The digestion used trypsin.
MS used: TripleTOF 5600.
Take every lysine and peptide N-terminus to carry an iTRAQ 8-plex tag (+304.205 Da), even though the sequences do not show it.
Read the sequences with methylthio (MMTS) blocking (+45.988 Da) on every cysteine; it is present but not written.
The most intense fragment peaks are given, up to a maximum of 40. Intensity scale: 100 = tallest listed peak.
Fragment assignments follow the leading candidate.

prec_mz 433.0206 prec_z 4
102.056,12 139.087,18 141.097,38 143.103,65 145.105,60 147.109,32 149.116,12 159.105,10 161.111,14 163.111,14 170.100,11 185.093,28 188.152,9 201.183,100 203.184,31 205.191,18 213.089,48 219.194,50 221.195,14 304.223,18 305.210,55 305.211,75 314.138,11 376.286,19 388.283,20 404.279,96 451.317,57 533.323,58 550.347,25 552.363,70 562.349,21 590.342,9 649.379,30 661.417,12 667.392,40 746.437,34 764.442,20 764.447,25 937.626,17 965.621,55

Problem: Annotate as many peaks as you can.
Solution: y1 (451.32) | y2 (552.36) | y3 (667.39) | y4 (764.45) | b1 (404.28) | b2 (533.32) | b3 (965.62) | y3-18 (649.38) | y4-18 (746.44) | a1 (376.29) | a3 (937.63) | E immonium (102.06) | tag ion (305.21)

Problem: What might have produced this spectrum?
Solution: VEKPDTK, probability 99%

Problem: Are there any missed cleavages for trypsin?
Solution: No missed sites.